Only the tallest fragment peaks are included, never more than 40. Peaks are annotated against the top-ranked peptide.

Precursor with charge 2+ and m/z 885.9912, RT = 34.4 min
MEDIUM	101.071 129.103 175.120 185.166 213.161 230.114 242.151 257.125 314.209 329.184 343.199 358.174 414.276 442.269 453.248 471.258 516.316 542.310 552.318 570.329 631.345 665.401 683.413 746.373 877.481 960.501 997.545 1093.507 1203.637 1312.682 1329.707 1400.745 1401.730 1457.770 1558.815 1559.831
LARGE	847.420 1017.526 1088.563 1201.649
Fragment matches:
  175.120 y1
  516.316 y4
  631.345 y5
  746.373 y6
  847.420 y7
  960.501 y8
  1017.526 y9
  1088.563 y10
  1201.649 y11
  1329.707 y12
  1400.745 y13
  1457.770 y14
  1558.815 y15
  213.161 b2
  314.209 b3
  442.269 b5
  570.329 b6
  683.413 b7
  1312.682 y12-NH3
  552.318 b6-H2O
  665.401 b7-H2O
  185.166 a2
  414.276 a5
  877.481 precursor-NH3++
  230.114 internal TGA
  242.151 internal QL
  257.125 internal GAQ
  343.199 internal LTGA
  358.174 internal TGAQ
  101.071 imm Q
  1559.831 y15 isotope
Sequence: VLTGAQLAGLTDDELVR (99%)
Modifications: none; Formula: C76H131N21O27; Monoisotopic mass: 1769.9523 Da; Error: +8.8 ppm; Intensity explained: 88%; Bonds covered: 13 of 16; From protein: Cation-transporting ATPase, E1-E2 family (DVU_1993, Q72AJ9); Residues: 605-621; Taxon: Nitratidesulfovibrio vulgaris; Measured neutral mass: 1769.968 Da; Order not fixed by the main ion series: V1-L2, E14-V16

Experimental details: Species in the dataset: Nitratidesulfovibrio vulgaris str. Hildenborough and Methanococcus maripaludis S2. Sample details: material: whole cells; medium: CCMA medium, anaerobic, 37 °C; time: stationary phase. Cleavage enzyme: trypsin. Instrument: Orbitrap Exploris 480; fragmentation: HCD.